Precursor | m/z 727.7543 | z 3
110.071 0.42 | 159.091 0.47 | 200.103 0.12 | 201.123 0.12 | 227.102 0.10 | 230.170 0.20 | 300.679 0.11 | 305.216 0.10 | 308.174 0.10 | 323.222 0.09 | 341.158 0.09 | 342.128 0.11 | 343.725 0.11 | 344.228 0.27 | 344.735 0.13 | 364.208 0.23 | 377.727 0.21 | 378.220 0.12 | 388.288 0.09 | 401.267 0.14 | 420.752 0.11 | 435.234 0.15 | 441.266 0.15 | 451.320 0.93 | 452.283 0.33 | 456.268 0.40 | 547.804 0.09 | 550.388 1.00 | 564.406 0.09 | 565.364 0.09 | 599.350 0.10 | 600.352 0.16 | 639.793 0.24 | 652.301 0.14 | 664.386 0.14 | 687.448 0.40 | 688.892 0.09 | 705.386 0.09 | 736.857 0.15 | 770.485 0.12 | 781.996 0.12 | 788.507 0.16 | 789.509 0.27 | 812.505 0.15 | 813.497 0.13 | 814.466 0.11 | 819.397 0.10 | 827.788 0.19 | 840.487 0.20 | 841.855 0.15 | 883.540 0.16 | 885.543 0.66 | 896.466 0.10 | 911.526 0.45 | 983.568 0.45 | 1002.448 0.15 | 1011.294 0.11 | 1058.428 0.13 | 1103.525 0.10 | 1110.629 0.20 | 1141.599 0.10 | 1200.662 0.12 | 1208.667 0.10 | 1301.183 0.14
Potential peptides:
1. (tmtpro)-FFQLAAQWPTHVK(tmtpro), near certain, 99%
Modifications: a TMTpro tag on the N-terminus and a TMTpro tag on K13; Formula: C93[13C]14H159N21[15N]4O23; Theoretical neutral mass: 2180.2392 Da; Error: +0.9 ppm; Bond coverage: 11 of 12; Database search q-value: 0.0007; From protein: Phosphofurin acidic cluster sorting protein 1 (PACS1, Q6VY07); Species: Homo sapiens; Neutral mass: 2180.241 Da
Peaks accounted for: {"y1": 451.320, "y2": 550.388, "y3": 687.448, "y3++": 344.228, "y4": 788.507, "y5": 885.543, "y7++": 600.352, "b1": 452.283, "b2": 599.350, "b4": 840.487, "b5": 911.526, "b7": 1110.629, "y4-H2O": 770.485, "a4": 812.505, "a5": 883.540, "int(AQ)": 200.103, "int(PTHV)": 435.234, "H immonium": 110.071, "W immonium": 159.091, "whole tag": 305.216}

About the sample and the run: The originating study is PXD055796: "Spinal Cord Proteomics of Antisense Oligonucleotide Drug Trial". The origin of the sample is Homo sapiens. Recorded for this sample: run type: fraction series; material: spinal cord tissue; extract: high-pH reversed-phase peptide fraction; fraction: 56. Digestion protease: trypsin. Spectra were recorded on Orbitrap Astral using HCD fragmentation.